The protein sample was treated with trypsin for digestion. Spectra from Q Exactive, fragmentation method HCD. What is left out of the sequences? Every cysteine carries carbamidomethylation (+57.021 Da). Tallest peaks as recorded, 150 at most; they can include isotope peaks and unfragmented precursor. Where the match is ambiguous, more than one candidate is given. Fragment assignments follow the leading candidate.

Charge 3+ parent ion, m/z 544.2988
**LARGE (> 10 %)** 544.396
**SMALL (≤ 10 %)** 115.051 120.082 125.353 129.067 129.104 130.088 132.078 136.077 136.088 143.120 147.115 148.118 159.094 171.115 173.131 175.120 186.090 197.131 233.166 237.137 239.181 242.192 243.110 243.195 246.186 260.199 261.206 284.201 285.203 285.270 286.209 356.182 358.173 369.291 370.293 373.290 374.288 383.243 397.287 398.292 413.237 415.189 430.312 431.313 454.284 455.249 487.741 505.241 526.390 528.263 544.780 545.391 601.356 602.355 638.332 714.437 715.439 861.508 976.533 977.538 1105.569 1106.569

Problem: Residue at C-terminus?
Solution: Lysine, i.e. K.

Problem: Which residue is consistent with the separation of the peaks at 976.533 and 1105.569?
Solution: Here the gap is 129.036, a match for glutamate (E) with its residue mass of 129.043.

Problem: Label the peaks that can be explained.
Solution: y1+ (147.115); y2+ (246.186); y3+ (383.243); y4+ (454.284); y5+ (601.356); y6+ (714.437); y7+ (861.508); y8+ (976.533); y9+ (1105.569); y11++ (638.332); b2+ (115.051); b3+ (243.110); y1-H2O+ (129.104); y1-NH3+ (130.088); internal-IGL (284.201); internal-GLED (415.189); Imm-F (120.082); y1+ iso1 (148.118); y5+ iso1 (602.355); y6+ iso1 (715.439); y8+ iso1 (977.538); y9+ iso1 (1106.569)

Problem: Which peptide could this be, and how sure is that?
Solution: {"GGQIGLEDFIFAHVK": "95%"}

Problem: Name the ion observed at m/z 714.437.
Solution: The ion y6+ accounts for m/z 714.437: the last 6 residues (IFAHVK), charge 1+.

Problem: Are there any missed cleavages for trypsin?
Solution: There are none.

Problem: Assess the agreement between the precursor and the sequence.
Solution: The m/z should be 544.2911 in theory, so the error is +14.1 ppm.